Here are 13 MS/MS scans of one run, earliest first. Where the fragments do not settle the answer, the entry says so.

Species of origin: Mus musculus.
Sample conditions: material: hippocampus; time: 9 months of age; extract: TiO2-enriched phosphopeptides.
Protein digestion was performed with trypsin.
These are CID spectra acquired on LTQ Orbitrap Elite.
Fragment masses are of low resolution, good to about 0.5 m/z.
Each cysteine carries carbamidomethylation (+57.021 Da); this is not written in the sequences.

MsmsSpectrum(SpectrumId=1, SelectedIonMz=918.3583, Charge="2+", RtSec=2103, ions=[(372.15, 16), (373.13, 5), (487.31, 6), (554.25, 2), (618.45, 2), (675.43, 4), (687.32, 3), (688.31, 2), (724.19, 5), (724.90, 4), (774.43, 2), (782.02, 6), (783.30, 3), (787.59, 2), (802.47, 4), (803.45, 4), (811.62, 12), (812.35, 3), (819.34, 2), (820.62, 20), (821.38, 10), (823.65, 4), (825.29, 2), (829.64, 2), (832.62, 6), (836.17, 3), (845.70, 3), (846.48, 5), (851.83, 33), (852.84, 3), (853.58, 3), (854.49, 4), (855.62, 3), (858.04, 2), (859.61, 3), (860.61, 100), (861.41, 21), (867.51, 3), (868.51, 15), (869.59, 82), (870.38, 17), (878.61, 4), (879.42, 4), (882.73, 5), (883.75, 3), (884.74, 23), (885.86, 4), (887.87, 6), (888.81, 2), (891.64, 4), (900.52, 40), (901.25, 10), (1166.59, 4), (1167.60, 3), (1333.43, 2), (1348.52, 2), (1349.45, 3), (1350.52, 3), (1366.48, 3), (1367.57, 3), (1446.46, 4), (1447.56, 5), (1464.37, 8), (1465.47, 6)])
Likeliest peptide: ATTDNS(ph)PSS(ph)KAEDGPAK - 0.55; alternatively ATTDNS(ph)PS(ph)SKAEDGPAK - 0.40
Too few site-determining ions to place the modification firmly.
Ions assigned for the leading candidate: y(4) (372.15), y(5) (487.31), y(7) (687.32), y(11) (1166.59), y(12) (1333.43), y(14) 2+ (782.02), b(8) (854.49), b(13) (1464.37), y(12)-H3PO4 2+ (618.45), b(13)-H3PO4 (1366.48), b(13)-H2O (1446.46), prec-H3PO4 2+ (869.59), y(4) isotope (373.13), y(11) isotope (1167.60), b(13)-H3PO4 isotope (1367.57), b(13) isotope (1465.47)

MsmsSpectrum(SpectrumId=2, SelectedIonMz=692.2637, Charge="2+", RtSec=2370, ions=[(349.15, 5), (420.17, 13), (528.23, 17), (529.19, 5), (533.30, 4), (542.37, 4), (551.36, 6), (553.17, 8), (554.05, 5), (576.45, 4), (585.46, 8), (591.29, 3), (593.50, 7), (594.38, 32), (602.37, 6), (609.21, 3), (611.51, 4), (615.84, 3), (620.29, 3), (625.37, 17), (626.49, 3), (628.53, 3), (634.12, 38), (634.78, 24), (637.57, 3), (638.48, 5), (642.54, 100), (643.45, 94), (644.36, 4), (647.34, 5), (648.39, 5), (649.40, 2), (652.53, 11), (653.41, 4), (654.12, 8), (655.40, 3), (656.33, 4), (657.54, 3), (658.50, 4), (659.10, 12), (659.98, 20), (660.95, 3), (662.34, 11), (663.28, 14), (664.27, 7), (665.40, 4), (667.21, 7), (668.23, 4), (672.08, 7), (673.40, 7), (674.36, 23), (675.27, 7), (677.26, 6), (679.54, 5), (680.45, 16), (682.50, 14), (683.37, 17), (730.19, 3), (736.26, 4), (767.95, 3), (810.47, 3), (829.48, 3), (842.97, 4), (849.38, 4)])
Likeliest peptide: SPS(ph)SS(ph)TGSIASSR - 0.20; alternatively SPS(ph)SST(ph)GSIASSR - 0.10; alternatively S(ph)PSSS(ph)TGSIASSR - 0.10; alternatively SPSS(ph)S(ph)TGSIASSR - 0.10
Too few site-determining ions to place the modification firmly.
Ions assigned for the leading candidate: y(3) (349.15), y(4) (420.17), y(5) (533.30), y(6) (620.29), y(7) (677.26), y(6)-H2O (602.37), b(6)-H3PO4 (609.21), prec-H2O 2+ (683.37)

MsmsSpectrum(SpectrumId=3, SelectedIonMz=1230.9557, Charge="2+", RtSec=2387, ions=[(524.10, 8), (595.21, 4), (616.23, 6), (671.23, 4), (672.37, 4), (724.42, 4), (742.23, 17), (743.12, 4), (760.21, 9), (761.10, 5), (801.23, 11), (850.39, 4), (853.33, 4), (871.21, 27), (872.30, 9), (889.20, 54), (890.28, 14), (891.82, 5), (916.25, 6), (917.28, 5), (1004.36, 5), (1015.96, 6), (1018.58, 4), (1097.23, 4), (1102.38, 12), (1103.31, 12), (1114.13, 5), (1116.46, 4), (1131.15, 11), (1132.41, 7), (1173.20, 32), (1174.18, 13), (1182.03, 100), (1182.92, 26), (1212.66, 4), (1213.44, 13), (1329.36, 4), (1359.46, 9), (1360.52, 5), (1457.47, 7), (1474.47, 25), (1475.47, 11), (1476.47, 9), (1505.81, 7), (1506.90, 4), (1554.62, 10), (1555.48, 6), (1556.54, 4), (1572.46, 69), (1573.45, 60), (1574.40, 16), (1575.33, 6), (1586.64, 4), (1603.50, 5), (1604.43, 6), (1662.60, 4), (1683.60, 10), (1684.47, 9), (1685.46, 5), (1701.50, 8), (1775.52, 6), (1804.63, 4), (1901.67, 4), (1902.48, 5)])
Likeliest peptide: AETEEAEEPEEDGEDNAS(ph)GSASK - 0.40; alternatively AETEEAEEPEEDGEDNASGS(ph)ASK - 0.25; alternatively AETEEAEEPEEDGEDNASGSAS(ph)K - 0.20
Too few site-determining ions to place the modification firmly.
Ions assigned for the leading candidate: y(6) (616.23), y(8) (801.23), y(9) (916.25), y(11) (1102.38), y(14) (1475.47), y(15) (1572.46), y(16) (1701.50), y(18) (1901.67), y(19) 2+ (1015.96), y(21) 2+ (1131.15), b(7) (760.21), b(8) (889.20), b(12) (1359.46), y(11)-H3PO4 (1004.36), y(13)-NH3 (1329.36), y(14)-H2O (1457.47), y(15)-H3PO4 (1474.47), y(16)-H3PO4 (1603.50), y(16)-H2O (1683.60), b(7)-H2O (742.23), b(8)-H2O (871.21), b(10)-H2O (1097.23), prec-H3PO4 2+ (1182.03), b(7)-H2O isotope (743.12), b(7) isotope (761.10), b(8)-H2O isotope (872.30), b(8) isotope (890.28), b(12) isotope (1360.52), y(14) isotope (1476.47), y(15) isotope (1573.45), y(16)-H3PO4 isotope (1604.43), y(18) isotope (1902.48)

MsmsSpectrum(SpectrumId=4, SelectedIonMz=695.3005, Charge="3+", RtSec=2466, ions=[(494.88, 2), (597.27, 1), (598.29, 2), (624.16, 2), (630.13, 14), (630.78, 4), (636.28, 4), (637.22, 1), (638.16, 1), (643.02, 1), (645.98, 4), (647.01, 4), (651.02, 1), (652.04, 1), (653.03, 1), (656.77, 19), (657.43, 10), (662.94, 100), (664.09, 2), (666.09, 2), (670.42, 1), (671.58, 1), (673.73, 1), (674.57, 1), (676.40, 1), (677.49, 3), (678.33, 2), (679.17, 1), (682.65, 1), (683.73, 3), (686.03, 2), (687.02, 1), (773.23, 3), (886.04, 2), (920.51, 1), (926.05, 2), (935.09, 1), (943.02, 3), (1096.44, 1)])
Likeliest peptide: SKEEQELHDIHS(ph)T(ph)RSK - 0.35; alternatively SKEEQELHDIHS(ph)TRS(ph)K - 0.15; alternatively SKEEQELHDIHST(ph)RS(ph)K - 0.10; alternatively S(ph)KEEQELHDIHSTRS(ph)K - 0.10
Too few site-determining ions to place the modification firmly.
Ions assigned for the leading candidate: y(10) 2+ (677.49), prec-H3PO4 3+ (662.94)

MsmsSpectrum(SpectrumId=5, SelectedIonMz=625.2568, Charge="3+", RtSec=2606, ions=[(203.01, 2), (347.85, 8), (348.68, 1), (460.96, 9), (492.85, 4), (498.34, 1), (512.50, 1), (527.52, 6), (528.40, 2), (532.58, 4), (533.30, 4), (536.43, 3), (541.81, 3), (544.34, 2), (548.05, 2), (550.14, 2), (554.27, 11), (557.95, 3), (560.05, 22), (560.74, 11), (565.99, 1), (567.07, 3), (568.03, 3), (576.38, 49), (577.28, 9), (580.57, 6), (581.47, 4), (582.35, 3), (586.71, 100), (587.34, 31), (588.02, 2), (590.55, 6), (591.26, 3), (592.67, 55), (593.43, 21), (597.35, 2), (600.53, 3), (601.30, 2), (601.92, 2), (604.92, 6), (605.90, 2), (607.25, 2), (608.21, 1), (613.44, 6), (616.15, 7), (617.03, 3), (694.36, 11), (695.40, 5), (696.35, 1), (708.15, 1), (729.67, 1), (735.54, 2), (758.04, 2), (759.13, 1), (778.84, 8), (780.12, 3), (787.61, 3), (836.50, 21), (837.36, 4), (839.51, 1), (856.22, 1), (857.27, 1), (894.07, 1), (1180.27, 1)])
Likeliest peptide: SDDS(ph)KSSS(ph)PEPVTHLK - 0.60; alternatively SDDSKS(ph)SS(ph)PEPVTHLK - 0.15; alternatively SDDS(ph)KS(ph)SSPEPVTHLK - 0.10; alternatively SDDS(ph)KSS(ph)SPEPVTHLK - 0.05
Too few site-determining ions to place the modification firmly.
Ions assigned for the leading candidate: y(5) (597.35), y(6) (694.36), y(6) 2+ (347.85), y(8) 2+ (460.96), y(10) 2+ (587.34), y(13) 2+ (778.84), y(14) 2+ (836.50), y(14)-H3PO4 2+ (787.61), b(8)-H3PO4 (856.22), b(10)-H3PO4 2+ (541.81), prec-H3PO4 3+ (592.67)

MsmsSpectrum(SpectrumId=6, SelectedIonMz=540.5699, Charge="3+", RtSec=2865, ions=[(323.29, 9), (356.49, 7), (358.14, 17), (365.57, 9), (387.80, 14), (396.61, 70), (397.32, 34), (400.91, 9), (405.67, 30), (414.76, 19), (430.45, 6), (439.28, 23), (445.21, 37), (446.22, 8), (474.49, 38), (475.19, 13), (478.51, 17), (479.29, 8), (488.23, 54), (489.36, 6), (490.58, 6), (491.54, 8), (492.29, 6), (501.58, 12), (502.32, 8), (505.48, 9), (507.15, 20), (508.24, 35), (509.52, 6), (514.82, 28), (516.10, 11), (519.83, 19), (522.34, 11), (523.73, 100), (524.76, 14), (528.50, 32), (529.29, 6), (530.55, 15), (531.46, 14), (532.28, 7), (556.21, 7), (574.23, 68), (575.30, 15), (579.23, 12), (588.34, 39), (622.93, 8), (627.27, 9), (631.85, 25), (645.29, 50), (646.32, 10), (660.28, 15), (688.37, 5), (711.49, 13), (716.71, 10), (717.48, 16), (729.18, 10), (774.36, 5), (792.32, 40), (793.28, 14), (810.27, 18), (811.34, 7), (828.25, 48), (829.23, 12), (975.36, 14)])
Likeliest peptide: KDSGSS(ph)SVFAESPGGK - 0.45; alternatively KDSGS(ph)SSVFAESPGGK - 0.25; alternatively KDS(ph)GSSSVFAESPGGK - 0.25
Too few site-determining ions to place the modification firmly.
Ions assigned for the leading candidate: y(4) (358.14), y(5) (445.21), y(6) (574.23), y(7) (645.29), y(7) 2+ (323.29), y(8) (792.32), y(8) 2+ (396.61), b(5) (475.19), b(7) (729.18), b(8) (828.25), b(8) 2+ (414.76), b(9) (975.36), b(9) 2+ (488.23), b(10) 2+ (523.73), b(11) 2+ (588.34), b(12) 2+ (631.85), y(6)-H2O (556.21), y(7)-H2O (627.27), y(8)-H2O (774.36), b(8)-H2O (810.27), b(8)-H2O 2+ (405.67), b(9)-H3PO4 2+ (439.28), b(10)-H2O 2+ (514.82), b(11)-H2O 2+ (579.23), b(15)-H3PO4 2+ (688.37), b(8)-H3PO4 2+ or b(7) 2+ (365.57), prec-H3PO4 3+ (508.24), y(6) isotope (575.30), y(7) isotope (646.32), y(8) isotope (793.28), b(8)-H2O isotope (811.34), b(8) isotope (829.23)

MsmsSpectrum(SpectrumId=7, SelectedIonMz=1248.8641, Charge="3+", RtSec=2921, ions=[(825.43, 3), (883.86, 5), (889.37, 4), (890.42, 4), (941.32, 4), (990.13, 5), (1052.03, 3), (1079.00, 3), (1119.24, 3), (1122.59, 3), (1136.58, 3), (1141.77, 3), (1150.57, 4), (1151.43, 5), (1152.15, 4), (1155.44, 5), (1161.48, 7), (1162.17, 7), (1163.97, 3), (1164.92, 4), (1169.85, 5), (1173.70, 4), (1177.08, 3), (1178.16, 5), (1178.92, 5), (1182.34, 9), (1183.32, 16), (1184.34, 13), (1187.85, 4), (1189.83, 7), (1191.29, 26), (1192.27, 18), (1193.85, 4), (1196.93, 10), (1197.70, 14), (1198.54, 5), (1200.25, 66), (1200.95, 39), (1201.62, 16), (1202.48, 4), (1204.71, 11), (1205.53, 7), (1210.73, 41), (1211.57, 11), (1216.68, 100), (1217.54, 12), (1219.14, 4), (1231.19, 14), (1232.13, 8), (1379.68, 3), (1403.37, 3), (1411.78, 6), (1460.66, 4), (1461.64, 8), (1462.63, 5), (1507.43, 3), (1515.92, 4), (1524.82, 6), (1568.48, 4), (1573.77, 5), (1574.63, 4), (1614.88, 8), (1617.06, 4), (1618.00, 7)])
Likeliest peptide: LAAGAESPQPASGNS(ph)PSEDDRSKSAPTS(ph)PCDQELK - 0.40; alternatively LAAGAESPQPASGNSPSEDDRSKS(ph)APTS(ph)PCDQELK - 0.15; alternatively LAAGAESPQPASGNSPSEDDRS(ph)KSAPTS(ph)PCDQELK - 0.10
Too few site-determining ions to place the modification firmly.
Ions assigned for the leading candidate: y(7) (889.37), y(26) 2+ (1460.66), b(9) (825.43), b(24) 2+ (1210.73), b(34) 3+ (1200.25), b(24)-H3PO4 2+ (1161.48), b(24)-H2O 2+ (1201.62), b(25)-H3PO4 2+ (1196.93), b(28)-H3PO4 2+ (1379.68), prec-H3PO4 3+ (1216.68)

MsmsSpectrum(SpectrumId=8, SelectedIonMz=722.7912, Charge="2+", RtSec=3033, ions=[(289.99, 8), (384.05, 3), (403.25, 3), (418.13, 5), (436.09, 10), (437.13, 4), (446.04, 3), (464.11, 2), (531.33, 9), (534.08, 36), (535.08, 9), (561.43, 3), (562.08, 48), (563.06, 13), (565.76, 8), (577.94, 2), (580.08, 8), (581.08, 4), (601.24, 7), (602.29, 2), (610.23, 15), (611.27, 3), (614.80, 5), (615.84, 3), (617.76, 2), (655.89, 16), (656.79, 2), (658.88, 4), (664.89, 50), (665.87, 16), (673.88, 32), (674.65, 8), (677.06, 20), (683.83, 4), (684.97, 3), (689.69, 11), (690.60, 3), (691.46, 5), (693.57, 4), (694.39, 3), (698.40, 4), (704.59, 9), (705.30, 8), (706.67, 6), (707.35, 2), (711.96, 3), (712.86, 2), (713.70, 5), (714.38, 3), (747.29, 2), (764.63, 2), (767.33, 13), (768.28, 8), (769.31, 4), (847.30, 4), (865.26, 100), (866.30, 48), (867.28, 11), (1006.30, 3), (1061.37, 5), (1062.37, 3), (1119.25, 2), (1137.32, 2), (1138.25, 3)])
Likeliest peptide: ESS(ph)PVPS(ph)PTLDR - 0.90; alternatively ESS(ph)PVPSPT(ph)LDR - 0.10
Too few site-determining ions to place the modification firmly.
Ions assigned for the leading candidate: y(2) (289.99), y(3) (403.25), y(5) (601.24), y(7) (865.26), y(9) (1061.37), y(9) 2+ (531.33), y(10) 2+ (614.80), b(5) (580.08), b(6) (677.06), y(7)-H3PO4 (767.33), y(7)-H2O (847.30), y(10)-H3PO4 2+ (565.76), b(5)-H2O (562.08), b(10)-H2O (1137.32), prec-H3PO4 2+ (673.88), prec-H2O 2+ (713.70), b(5)-H2O isotope (563.06), y(5) isotope (602.29), y(7) isotope (866.30), y(9) isotope (1062.37)

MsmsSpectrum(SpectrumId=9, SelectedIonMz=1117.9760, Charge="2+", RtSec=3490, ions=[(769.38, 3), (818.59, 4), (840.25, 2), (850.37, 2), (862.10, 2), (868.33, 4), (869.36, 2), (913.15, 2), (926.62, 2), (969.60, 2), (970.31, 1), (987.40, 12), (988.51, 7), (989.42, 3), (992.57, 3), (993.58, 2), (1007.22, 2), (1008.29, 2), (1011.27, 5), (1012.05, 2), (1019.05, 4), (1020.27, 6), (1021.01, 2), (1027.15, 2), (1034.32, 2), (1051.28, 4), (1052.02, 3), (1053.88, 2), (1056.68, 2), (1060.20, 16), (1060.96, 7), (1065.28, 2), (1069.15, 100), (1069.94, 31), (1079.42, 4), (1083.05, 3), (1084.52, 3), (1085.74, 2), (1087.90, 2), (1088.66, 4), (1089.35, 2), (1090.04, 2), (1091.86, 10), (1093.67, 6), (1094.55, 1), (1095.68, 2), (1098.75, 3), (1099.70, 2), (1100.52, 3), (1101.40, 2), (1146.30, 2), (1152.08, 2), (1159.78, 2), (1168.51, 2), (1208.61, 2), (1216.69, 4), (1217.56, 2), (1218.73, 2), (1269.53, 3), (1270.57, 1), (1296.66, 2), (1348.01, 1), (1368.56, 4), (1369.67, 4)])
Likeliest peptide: (ac)-S(ph)SDTSPAVVTT(ph)PPPPSMPHK - 0.25; alternatively (ac)-SS(ph)DTSPAVVTT(ph)PPPPSMPHK - 0.15; alternatively (ac)-S(ph)SDTSPAVVTTPPPPS(ph)MPHK - 0.15; alternatively (ac)-SSDTS(ph)PAVVTT(ph)PPPPSMPHK - 0.10
Too few site-determining ions to place the modification firmly.
Ions assigned for the leading candidate: y(9) (987.40), y(10) (1168.51), y(11) (1269.53), y(12) (1368.56), b(8)-H3PO4 (769.38), b(9)-H3PO4 (868.33), prec-H3PO4 2+ (1069.15), b(9)-H3PO4 isotope (869.36), y(9) isotope (988.51)

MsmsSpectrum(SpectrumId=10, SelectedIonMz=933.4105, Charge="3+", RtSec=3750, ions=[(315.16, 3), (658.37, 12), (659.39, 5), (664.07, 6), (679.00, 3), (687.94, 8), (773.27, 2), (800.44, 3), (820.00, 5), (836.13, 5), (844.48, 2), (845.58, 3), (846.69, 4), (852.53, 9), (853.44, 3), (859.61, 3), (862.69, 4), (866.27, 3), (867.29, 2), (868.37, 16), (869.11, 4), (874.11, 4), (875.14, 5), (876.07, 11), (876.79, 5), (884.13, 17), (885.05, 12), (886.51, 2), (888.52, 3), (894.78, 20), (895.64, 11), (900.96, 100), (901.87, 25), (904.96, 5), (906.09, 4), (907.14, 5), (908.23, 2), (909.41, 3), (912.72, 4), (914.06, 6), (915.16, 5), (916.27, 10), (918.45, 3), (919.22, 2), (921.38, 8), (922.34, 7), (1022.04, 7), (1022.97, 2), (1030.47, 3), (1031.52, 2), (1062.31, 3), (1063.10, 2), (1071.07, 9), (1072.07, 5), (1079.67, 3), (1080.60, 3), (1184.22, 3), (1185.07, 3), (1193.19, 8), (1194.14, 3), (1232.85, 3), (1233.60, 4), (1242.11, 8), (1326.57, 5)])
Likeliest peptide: TAAPS(ph)PDRRDSAS(ph)PGAASGLDPLDSAR - 0.50; alternatively TAAPSPDRRDS(ph)AS(ph)PGAASGLDPLDSAR - 0.20; alternatively T(ph)AAPSPDRRDSAS(ph)PGAASGLDPLDSAR - 0.10; alternatively TAAPS(ph)PDRRDS(ph)ASPGAASGLDPLDSAR - 0.05
Too few site-determining ions to place the modification firmly.
Ions assigned for the leading candidate: y(6) (658.37), y(7) (773.27), y(8) (886.51), y(10) (1030.47), y(14) (1326.57), y(18) 2+ (884.13), y(24) 3+ (852.53), b(21) 2+ (1071.07), b(24) 2+ (1233.60), y(3)-H2O (315.16), y(8)-H2O (868.37), b(16)-H3PO4 2+ (800.44), b(17)-H3PO4 2+ (836.13), b(21)-H3PO4 2+ (1022.04), prec-H3PO4 3+ (900.96), y(6) isotope (659.39)

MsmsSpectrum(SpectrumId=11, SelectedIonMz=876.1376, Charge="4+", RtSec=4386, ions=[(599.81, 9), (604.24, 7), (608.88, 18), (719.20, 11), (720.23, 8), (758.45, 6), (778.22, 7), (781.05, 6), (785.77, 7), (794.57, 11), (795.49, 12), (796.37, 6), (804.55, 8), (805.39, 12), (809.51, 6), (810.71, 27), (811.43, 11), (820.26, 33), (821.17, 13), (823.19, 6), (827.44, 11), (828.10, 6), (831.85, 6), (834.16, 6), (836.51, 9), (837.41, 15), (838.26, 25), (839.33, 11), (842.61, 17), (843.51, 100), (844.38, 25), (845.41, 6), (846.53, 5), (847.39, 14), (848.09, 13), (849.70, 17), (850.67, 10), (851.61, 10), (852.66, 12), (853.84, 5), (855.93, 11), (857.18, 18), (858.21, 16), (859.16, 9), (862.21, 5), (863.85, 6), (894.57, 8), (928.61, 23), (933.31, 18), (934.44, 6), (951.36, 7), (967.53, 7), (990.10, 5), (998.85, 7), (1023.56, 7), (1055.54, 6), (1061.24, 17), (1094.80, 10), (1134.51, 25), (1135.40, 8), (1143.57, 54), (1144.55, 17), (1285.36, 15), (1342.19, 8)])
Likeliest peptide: GKETPEPLVEEGPQS(ph)PEGESQPWLTDDADQR - 0.75; alternatively GKETPEPLVEEGPQSPEGES(ph)QPWLTDDADQR - 0.05; alternatively GKET(ph)PEPLVEEGPQSPEGESQPWLTDDADQR - 0.05
Too few site-determining ions to place the modification firmly.
Ions assigned for the leading candidate: y(5) (604.24), y(6) (719.20), y(7) (820.26), y(8) (933.31), y(10) 2+ (608.88), y(14) 2+ (809.51), b(9) (951.36), b(21) 2+ (1143.57), b(23) 2+ (1285.36), b(21)-H2O 2+ (1134.51), y(7) isotope (821.17)

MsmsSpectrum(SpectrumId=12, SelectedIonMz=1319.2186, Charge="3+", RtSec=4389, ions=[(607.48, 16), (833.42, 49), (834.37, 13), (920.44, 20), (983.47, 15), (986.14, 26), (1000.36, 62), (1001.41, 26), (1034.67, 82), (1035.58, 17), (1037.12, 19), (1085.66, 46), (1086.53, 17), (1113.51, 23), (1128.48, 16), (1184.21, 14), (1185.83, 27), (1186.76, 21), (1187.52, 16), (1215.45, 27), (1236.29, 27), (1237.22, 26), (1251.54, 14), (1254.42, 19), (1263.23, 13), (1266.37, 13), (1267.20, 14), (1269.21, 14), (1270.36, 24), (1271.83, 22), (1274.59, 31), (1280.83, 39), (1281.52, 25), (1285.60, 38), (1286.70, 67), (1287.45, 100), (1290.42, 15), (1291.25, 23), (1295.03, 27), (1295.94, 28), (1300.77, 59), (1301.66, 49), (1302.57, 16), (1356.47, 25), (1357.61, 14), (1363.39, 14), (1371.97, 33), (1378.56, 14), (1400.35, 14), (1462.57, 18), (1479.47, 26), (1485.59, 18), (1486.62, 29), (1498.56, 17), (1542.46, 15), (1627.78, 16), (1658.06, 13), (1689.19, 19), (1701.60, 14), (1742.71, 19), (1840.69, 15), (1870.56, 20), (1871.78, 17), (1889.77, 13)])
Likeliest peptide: APS(ph)PEPPTEEVAAETNSTPDDLEAQDALS(ph)PETTEEK - 0.75; alternatively APSPEPPT(ph)EEVAAETNSTPDDLEAQDALS(ph)PETTEEK - 0.10
Too few site-determining ions to place the modification firmly.
Ions assigned for the leading candidate: y(7) (833.42), y(8) (1000.36), y(9) (1113.51), y(13) (1498.56), y(14) (1627.78), y(18) 2+ (1034.67), y(20) 2+ (1128.48), y(21) 2+ (1185.83), y(22) 2+ (1236.29), y(23) 2+ (1300.77), y(25) 2+ (1371.97), b(12) (1285.60), b(13) (1356.47), b(34) 2+ (1840.69), y(11)-H2O (1281.52), y(23)-H3PO4 2+ (1251.54), y(24)-H3PO4 2+ (1287.45), b(14) or y(27) 2+ (1485.59), prec-H3PO4 3+ (1286.70), y(7) isotope (834.37), y(8) isotope (1001.41), b(13) isotope (1357.61)

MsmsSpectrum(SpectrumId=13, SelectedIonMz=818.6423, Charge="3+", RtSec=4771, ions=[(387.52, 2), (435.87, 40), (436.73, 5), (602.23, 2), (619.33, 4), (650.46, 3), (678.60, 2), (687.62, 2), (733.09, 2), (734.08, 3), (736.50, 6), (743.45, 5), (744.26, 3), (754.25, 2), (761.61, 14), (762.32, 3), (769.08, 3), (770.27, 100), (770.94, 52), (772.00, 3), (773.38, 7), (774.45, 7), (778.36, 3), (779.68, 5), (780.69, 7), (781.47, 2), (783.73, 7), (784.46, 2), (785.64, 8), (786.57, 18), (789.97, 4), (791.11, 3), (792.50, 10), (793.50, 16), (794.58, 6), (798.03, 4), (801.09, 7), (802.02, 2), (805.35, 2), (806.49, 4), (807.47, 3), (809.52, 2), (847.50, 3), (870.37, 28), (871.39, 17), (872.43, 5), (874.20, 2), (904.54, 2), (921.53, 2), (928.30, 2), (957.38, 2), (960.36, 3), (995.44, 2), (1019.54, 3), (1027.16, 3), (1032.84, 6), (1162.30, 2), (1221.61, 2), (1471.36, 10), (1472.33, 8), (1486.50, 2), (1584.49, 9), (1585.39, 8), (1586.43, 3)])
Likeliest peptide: YAGLDDT(ph)DS(ph)EDELPPGWEER - 0.70; alternatively Y(ph)AGLDDTDS(ph)EDELPPGWEER - 0.20
Too few site-determining ions to place the modification firmly.
Ions assigned for the leading candidate: y(4) (619.33), y(6) (773.38), y(7) (870.37), y(7) 2+ (435.87), y(12) 2+ (762.32), b(12) (1471.36), b(13) (1584.49), y(4)-NH3 (602.23), y(13)-H3PO4 2+ (770.94), y(17)-H3PO4 2+ (1032.84), b(13)-H3PO4 (1486.50), b(14)-H3PO4 2+ (792.50), b(18)-H3PO4 2+ (1027.16), y(7) isotope (871.39), b(12) isotope (1472.33), b(13) isotope (1585.39)